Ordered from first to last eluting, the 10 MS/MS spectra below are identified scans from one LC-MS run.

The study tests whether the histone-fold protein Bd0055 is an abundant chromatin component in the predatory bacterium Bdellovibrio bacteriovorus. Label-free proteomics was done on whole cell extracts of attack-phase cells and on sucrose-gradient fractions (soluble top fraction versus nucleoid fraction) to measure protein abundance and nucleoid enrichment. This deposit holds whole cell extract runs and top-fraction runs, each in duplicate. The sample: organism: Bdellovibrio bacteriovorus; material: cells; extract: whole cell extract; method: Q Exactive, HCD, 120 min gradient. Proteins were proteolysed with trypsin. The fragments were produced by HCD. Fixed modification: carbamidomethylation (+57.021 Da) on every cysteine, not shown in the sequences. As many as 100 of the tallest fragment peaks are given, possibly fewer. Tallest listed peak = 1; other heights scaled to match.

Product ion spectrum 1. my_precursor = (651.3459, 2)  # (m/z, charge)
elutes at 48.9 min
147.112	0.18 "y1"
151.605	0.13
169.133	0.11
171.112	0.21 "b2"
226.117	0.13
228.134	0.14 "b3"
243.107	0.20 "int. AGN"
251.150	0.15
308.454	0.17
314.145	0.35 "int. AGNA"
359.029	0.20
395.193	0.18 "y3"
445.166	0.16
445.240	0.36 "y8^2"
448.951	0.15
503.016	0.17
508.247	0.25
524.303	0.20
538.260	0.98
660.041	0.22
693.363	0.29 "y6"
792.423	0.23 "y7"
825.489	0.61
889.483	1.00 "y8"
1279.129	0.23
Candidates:
1. VAGNAPVAVQM[Oxidation]TK (99%)
Intensity explained: 45% | From protein: 3-hxdroxyacyl-CoA dehydrogenase (B9G79_05835, A0A1Z3N6K4)

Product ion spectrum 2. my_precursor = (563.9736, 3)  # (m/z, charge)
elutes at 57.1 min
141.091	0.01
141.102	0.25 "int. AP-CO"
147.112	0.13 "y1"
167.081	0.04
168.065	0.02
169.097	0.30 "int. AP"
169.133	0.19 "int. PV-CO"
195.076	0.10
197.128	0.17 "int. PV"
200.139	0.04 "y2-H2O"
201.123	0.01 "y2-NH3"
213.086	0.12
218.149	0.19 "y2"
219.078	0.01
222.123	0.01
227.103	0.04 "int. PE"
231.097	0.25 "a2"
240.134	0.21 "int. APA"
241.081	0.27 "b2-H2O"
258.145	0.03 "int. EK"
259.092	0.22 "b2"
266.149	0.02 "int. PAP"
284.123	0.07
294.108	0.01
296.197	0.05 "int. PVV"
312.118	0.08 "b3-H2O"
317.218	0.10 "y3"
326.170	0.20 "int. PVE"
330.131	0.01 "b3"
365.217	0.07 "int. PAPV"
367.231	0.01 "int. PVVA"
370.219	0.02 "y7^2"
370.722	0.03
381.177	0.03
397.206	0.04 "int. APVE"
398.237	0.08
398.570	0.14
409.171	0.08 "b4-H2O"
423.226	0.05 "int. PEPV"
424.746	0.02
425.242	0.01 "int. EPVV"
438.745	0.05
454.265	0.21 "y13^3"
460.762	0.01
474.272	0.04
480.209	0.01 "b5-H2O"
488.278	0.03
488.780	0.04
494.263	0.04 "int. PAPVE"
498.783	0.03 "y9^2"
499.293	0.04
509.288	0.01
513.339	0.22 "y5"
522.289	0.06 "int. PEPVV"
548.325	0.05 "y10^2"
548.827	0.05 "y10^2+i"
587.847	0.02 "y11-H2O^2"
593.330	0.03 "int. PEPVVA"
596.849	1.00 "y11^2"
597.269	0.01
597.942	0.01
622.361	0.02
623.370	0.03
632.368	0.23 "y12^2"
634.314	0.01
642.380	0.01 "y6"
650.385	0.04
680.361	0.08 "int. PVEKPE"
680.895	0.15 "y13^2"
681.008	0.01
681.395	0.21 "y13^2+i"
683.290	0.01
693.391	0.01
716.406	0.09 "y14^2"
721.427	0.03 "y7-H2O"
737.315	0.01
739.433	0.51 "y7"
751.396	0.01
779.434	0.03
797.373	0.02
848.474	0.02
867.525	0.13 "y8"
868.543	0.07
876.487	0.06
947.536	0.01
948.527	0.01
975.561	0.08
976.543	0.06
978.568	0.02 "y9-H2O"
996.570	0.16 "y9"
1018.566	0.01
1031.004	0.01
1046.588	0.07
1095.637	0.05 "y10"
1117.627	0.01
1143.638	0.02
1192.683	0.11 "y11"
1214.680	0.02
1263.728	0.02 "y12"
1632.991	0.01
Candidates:
1. EEAPAPVEKPEPVVAK (99%)
Intensity explained: 80% | From protein: Translation initiation factor IF-2 (infB, Q6MMS6)

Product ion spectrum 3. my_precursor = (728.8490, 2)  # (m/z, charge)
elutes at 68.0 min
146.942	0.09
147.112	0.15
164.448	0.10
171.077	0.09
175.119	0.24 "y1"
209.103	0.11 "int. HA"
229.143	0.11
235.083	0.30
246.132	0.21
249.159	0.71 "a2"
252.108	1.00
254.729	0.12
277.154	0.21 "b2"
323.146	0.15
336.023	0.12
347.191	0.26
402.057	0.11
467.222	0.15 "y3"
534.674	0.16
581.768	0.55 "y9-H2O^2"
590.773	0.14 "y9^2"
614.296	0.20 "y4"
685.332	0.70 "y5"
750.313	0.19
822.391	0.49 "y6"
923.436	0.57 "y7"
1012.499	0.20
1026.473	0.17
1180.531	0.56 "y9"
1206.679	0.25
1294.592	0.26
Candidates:
1. YLEQTHAFYER (99%)
Intensity explained: 53% | From protein: VTT domain-containing protein (B9G79_17845, A0A1Z3NDQ0)

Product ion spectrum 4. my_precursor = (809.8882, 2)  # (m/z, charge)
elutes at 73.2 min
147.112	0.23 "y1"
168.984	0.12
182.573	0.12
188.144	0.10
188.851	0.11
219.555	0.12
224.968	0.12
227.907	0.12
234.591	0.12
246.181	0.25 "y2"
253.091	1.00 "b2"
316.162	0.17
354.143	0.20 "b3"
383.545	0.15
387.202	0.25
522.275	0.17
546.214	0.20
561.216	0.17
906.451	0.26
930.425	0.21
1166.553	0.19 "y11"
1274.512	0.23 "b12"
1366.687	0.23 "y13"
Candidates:
1. HDTVNFSGATEDVVK (90%)
Intensity explained: 48% | From protein: Membrane protein insertase YidC (yidC, Q6MGL3)

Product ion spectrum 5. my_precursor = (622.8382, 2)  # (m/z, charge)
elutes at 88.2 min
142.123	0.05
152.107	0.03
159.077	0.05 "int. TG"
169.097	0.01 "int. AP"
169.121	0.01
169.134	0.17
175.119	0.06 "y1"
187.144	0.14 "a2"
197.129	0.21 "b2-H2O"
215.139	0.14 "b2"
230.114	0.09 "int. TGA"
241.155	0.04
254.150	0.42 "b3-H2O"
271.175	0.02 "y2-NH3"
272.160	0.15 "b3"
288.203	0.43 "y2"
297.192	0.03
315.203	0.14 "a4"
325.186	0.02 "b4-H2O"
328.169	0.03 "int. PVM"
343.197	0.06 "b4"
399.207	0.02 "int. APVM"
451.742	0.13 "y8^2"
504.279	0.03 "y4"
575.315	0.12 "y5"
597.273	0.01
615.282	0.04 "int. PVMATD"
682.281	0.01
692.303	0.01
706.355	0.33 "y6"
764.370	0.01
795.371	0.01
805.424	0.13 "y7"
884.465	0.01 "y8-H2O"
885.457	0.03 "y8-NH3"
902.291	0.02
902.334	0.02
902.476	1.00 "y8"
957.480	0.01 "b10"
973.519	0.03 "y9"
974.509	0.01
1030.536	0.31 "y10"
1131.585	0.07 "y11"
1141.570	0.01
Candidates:
1. LTGAPVMATDLR (99%)
Intensity explained: 90% | From protein: UDP-N-acetylglucosamine 1-carboxyvinyltransferase (murA, Q6MRK7)

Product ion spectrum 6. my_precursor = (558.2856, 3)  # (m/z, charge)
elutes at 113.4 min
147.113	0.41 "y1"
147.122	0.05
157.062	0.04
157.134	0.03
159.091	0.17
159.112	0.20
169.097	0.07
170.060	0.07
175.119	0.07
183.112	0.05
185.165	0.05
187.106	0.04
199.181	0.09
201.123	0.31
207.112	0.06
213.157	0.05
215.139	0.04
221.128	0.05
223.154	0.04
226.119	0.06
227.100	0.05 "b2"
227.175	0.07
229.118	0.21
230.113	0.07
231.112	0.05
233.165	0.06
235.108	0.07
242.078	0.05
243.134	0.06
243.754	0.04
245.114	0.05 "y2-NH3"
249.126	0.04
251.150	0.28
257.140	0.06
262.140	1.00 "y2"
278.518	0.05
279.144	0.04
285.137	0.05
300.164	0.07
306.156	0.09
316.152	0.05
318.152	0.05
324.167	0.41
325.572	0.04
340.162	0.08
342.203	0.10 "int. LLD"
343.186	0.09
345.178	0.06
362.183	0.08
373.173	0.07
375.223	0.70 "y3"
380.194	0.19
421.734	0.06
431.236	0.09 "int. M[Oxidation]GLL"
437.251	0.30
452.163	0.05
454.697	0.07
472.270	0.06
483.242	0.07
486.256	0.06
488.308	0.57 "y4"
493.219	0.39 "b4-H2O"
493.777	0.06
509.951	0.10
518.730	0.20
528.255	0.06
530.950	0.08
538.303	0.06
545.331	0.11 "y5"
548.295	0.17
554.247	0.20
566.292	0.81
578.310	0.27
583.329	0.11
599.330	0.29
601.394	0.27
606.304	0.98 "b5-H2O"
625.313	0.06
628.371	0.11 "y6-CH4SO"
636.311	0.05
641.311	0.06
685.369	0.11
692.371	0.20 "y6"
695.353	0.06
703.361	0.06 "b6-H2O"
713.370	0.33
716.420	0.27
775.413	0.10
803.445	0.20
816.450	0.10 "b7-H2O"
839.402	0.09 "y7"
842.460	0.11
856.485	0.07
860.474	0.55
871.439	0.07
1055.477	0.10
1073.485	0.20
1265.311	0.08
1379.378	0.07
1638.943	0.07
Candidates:
1. EPFHIPLM[Oxidation]M[Oxidation]GLLDK (99%)
Intensity explained: 34%

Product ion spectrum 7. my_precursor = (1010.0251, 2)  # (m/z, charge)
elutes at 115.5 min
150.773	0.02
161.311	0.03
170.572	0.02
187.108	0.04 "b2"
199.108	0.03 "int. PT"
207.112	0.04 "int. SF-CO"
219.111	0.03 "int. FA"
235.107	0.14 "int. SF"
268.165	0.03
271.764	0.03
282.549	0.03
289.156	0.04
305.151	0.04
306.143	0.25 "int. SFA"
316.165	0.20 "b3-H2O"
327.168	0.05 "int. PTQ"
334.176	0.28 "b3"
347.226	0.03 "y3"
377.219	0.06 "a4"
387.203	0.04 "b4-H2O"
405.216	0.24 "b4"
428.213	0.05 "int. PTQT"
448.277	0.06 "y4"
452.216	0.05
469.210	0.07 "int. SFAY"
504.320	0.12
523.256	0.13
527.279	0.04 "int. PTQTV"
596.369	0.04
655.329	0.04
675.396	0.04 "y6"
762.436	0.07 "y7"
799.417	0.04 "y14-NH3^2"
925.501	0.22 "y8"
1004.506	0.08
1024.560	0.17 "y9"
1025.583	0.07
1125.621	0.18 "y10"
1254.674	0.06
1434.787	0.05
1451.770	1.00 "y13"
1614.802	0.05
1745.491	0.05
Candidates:
1. VSFAYPTQTVYSQVTTVK (99%)
Intensity explained: 78% | From protein: Mechanosensitive ion channel protein MscS (Bd2695, Q6MJS4)

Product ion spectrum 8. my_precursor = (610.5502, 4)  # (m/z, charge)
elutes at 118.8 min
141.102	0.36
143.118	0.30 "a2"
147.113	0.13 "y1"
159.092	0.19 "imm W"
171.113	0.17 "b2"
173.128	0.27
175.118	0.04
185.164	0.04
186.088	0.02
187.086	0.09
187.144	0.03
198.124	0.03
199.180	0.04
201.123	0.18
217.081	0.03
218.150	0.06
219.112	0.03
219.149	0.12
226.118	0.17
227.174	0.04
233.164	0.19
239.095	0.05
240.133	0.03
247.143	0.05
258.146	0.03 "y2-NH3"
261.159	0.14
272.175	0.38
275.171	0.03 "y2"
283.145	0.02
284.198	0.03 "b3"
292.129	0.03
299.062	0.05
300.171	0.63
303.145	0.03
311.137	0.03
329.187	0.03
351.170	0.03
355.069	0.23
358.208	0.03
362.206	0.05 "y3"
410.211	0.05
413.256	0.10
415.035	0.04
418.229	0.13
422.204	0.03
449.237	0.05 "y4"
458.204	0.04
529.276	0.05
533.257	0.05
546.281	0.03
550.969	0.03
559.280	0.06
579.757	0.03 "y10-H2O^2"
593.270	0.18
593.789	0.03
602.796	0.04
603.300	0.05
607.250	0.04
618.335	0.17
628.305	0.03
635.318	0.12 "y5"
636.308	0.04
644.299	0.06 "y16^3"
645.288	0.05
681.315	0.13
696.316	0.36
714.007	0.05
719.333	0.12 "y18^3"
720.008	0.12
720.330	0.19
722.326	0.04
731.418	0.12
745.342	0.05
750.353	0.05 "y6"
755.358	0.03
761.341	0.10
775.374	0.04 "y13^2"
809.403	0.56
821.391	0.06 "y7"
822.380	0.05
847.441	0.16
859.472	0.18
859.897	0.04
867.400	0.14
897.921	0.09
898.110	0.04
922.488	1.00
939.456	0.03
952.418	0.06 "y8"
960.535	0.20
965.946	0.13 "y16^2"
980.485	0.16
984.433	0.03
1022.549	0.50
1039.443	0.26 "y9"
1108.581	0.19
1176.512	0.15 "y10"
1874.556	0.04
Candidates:
1. GLIPQHEDLFIHSMADWSSQK (99%)
Intensity explained: 18% | From protein: Flagellar protein FliL (fliL, Q6MPP4)
Another precursor seems to contribute: IWIIYDAEAK (2+, m/z 611.33): 218.15 [y2], 300.17 [b2], 413.26 [b3], 418.23 [y4], 533.26 [y5], 809.40 [y7], 922.49 [y8]

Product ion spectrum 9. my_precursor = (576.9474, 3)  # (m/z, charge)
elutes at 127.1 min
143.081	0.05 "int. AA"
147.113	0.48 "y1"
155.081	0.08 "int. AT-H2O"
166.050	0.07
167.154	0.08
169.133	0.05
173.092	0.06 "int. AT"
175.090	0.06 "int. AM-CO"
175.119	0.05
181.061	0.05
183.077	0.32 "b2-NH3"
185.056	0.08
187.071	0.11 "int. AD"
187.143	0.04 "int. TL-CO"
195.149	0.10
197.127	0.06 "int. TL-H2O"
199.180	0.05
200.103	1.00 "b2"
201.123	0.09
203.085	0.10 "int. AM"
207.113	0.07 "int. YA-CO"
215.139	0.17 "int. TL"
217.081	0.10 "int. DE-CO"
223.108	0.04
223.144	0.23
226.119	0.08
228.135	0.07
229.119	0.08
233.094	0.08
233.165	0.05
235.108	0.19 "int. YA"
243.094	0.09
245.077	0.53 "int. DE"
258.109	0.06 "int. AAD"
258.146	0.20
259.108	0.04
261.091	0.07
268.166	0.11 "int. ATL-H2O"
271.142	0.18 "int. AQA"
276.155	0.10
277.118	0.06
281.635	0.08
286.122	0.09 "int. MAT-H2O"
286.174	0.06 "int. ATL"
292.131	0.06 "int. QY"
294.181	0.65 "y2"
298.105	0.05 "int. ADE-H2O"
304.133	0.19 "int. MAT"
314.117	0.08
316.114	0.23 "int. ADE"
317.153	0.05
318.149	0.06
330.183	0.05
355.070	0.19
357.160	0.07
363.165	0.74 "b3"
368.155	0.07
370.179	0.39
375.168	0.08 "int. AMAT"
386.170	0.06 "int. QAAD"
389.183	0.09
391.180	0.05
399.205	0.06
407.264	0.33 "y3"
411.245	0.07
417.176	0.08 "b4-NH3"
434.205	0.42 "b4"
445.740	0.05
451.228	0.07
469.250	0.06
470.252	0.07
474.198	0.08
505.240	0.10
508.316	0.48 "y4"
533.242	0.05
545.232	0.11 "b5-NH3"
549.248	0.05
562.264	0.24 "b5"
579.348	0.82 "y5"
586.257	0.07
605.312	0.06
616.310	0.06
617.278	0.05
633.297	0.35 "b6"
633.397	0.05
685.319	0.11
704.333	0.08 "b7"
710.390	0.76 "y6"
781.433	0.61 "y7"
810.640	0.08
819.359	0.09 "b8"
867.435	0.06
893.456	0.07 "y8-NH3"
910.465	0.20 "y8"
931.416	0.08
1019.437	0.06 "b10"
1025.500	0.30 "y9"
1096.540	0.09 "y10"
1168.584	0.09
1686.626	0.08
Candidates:
1. AQYAQAADEAMATLFK (99%)
Intensity explained: 71% | From protein: Mannose-6-phosphate isomerase (manA, Q6MJ64)

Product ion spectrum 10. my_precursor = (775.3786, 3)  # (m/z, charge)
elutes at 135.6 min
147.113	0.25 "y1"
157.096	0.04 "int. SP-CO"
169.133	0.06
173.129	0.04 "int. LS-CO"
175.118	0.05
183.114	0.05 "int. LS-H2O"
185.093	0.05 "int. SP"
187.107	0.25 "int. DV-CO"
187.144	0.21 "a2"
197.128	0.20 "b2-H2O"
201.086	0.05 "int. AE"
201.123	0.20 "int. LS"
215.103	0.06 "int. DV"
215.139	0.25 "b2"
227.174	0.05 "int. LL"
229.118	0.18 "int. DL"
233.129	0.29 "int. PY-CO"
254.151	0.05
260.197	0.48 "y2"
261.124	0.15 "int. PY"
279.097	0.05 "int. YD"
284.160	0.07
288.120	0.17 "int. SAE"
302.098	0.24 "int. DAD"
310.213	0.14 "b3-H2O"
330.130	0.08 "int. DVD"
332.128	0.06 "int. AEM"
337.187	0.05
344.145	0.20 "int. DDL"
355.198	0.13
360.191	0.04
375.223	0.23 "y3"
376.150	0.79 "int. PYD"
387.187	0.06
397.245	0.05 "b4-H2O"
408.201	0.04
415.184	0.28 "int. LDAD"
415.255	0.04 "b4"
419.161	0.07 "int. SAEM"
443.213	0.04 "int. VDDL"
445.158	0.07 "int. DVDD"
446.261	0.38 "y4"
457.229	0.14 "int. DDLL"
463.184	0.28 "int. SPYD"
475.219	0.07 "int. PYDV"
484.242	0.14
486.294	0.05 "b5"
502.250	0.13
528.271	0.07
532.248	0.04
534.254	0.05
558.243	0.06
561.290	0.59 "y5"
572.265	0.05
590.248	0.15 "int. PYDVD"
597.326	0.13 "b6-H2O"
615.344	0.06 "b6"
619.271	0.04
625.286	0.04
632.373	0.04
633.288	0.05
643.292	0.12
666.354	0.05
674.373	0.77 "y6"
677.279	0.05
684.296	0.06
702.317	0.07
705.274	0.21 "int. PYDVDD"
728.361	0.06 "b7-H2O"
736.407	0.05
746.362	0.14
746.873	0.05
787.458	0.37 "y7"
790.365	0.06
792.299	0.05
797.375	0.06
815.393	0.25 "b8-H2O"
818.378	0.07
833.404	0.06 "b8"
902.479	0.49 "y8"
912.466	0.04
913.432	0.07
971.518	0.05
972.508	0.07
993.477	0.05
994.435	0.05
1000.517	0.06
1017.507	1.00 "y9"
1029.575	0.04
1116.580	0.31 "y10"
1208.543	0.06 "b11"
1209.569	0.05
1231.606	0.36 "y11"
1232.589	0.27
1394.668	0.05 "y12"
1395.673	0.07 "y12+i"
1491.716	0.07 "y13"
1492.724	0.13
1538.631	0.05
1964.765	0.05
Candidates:
1. ITLSAEMSPYDVDDLLDADIK (99%)
Intensity explained: 79%